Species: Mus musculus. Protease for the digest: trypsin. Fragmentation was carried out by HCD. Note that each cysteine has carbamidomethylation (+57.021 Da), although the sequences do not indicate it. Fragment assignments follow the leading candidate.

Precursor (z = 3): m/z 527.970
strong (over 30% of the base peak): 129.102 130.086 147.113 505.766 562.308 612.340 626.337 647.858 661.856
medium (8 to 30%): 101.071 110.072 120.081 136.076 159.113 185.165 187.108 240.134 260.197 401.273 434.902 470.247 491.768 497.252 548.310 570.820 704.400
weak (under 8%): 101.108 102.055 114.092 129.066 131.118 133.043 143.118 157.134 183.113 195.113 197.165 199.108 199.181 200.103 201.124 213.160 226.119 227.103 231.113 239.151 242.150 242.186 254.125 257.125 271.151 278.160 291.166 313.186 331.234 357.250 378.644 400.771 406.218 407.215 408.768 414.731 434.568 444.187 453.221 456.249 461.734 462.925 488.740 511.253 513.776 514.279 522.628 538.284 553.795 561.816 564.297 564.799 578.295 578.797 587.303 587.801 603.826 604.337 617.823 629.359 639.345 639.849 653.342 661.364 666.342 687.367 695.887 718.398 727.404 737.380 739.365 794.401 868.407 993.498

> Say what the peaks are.
- imm(Q), 101.071
- imm(K), 101.108
- internal AG, 129.066
- y(1)-H2O, 129.102
- y(1)-NH3, 130.086
- y(1), 147.113
- internal QA, 200.103
- internal LQ, 242.150
- y(2)-H2O, 242.186
- b(2)-NH3, 254.125
- internal QAG, 257.125
- y(2), 260.197
- b(2), 271.151
- b(4)++, 278.160
- internal QAL, 313.186
- y(3), 331.234
- b(7)++, 406.218
- b(8)-NH3++, 461.734
- b(8)++, 470.247
- b(9)-NH3++, 497.252
- b(9)++, 505.766
- b(4)-NH3, 538.284
- b(10)-NH3++, 553.795
- b(10)++, 562.308
- b(11)-NH3++, 617.823
- b(11)++, 626.337
- b(12)-NH3++, 653.342
- b(12)++, 661.856
- b(5)-NH3, 666.342
- b(13)++, 718.398
- b(6)-NH3, 737.380
- b(7)-NH3, 794.401
- b(9)-NH3, 993.498

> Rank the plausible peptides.
NRQRQAGQALQALK (0.99)